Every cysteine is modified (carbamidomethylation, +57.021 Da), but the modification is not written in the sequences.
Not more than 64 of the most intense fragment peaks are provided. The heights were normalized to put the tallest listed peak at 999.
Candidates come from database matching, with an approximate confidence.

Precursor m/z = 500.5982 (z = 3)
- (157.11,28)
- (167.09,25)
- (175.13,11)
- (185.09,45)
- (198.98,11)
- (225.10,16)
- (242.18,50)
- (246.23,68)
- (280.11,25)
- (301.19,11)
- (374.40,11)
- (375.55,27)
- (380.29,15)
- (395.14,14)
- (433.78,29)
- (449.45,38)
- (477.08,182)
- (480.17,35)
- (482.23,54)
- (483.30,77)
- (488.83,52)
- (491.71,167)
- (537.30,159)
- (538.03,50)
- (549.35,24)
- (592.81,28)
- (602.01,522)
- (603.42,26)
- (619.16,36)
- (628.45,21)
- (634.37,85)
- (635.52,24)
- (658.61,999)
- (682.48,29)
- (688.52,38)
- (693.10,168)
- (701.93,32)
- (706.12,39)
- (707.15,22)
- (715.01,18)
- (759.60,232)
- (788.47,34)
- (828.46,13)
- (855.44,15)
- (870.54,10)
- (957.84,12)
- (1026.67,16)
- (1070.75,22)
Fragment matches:
| m/z | ion |
|---|---|
| 167.09 | b2-H2O+ |
| 185.09 | b2+ |
| 246.23 | y2+ |
| 449.45 | b8++ |
| 480.17 | y8++ |
| 537.30 | y9++ |
| 602.01 | y10++ |
| 603.42 | y5+ |
| 628.45 | b6+ |
| 658.61 | y11++ |
| 693.10 | y12-H2O++ |
| 701.93 | y12++ |
| 759.60 | y6+ |
| 1026.67 | b9+ |
Best candidate: (+26.02)-ASLENSLREVEAR
P(correct): 0.80

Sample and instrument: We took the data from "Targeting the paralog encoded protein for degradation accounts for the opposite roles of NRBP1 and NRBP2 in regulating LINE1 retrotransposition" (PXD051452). Species of origin: Homo sapiens. Recorded for this sample: strain: MCF-7; material: cells; extract: immunoprecipitate, in-gel trypsin digest. Proteolysis: trypsin. Fragment tolerance: 0.5 m/z.